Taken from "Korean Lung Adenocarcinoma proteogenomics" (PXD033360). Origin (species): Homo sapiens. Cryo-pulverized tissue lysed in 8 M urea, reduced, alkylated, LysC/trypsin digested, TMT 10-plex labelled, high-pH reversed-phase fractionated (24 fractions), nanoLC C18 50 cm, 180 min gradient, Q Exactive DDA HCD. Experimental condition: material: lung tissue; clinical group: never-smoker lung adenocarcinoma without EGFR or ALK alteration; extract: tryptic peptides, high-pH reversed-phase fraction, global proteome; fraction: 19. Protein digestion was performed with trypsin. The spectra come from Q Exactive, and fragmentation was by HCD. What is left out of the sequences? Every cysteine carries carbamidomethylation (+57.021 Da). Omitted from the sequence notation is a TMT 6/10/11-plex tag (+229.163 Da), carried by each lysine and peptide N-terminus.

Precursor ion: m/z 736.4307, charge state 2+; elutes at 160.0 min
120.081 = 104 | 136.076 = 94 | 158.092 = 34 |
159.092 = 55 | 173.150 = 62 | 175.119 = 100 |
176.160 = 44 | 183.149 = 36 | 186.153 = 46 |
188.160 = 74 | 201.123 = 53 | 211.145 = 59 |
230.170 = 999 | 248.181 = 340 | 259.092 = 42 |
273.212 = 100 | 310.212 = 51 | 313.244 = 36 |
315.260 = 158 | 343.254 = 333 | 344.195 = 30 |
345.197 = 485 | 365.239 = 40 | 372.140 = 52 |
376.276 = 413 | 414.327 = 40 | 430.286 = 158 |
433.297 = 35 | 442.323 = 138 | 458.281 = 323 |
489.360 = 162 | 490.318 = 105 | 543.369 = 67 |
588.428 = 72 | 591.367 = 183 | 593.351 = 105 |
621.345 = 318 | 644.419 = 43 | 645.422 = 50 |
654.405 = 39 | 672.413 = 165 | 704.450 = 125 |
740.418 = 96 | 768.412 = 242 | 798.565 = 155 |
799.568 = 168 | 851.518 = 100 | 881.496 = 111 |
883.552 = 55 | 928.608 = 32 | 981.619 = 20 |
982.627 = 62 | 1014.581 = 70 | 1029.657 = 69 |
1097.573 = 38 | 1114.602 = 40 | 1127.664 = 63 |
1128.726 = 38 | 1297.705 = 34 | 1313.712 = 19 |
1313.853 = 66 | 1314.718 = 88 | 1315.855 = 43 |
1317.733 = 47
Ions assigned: 376.276 y1 | 490.318 y2 | 591.367 y3 | 704.450 y4 | 851.518 y5 | 1014.581 y6 | 1127.664 y7 | 345.197 b1 | 458.281 b2 | 621.345 b3 | 768.412 b4 | 881.496 b5 | 430.286 a2 | 593.351 a3 | 740.418 a4 | 120.081 imm. F | 136.076 imm. Y | 230.170 tag ion
Best candidate: DLYFLTNK [almost certain]
Mods: only the fixed ones | Formula: C64[13C]8H112N12[15N]2O18 | Calculated mass: 1470.8488 Da | Intensity explained: 54% | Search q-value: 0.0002 | Taxon: Homo sapiens | Neutral mass: 1470.847 Da | Order taken from the database: none
Likely co-fragmented peptide: LVTEPLVLK (2+, m/z 735.49): 442.323 b2 | 489.360 y2 | 543.369 b3 | 588.428 y3 | 672.413 b4 | 798.565 y5 | 981.619 b7